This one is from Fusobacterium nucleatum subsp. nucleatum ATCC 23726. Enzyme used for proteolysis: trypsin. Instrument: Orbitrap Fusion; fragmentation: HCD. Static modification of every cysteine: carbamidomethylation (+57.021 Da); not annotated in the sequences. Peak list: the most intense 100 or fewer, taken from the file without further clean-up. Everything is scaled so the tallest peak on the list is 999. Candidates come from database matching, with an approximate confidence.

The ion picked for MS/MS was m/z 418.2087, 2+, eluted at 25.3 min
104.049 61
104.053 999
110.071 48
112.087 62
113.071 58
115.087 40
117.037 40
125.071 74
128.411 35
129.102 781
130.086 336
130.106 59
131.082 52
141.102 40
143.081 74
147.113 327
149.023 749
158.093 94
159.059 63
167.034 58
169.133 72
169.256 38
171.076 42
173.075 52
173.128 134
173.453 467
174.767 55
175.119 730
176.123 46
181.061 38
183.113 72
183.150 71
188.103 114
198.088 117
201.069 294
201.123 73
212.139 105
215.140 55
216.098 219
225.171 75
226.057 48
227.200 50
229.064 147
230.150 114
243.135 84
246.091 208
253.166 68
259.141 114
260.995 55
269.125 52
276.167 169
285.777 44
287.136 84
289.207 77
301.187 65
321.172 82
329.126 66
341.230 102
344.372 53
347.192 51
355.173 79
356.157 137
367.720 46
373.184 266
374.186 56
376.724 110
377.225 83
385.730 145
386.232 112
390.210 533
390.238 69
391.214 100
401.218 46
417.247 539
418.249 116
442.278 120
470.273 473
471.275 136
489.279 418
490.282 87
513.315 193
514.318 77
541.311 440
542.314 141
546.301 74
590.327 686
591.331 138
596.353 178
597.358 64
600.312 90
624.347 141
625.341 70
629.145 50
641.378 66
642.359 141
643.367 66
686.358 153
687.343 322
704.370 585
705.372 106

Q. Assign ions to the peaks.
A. imm. M = 104.053, imm. R-NH3 = 112.087, y1-NH3 = 158.093, y1 = 175.119, y1 isotope = 176.123, b2-NH3 = 229.064, b2 = 246.091, y2-NH3 = 259.141, y2 = 276.167, b3-H2O = 329.126, y3-NH3 = 373.184, y3-NH3 isotope = 374.186, y3 = 390.210, y3 isotope = 391.214, y4 = 489.279, y4 isotope = 490.282, y5 = 590.327, y5 isotope = 591.331, y6-H2O = 686.358, y6-NH3 = 687.343, y6 = 704.370, y6 isotope = 705.372

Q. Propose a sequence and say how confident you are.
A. {"MNTVNTR": "99%"}

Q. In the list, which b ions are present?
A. b2.

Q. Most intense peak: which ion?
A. What appears at m/z 104.053 is imm. M, namely the immonium ion of methionine.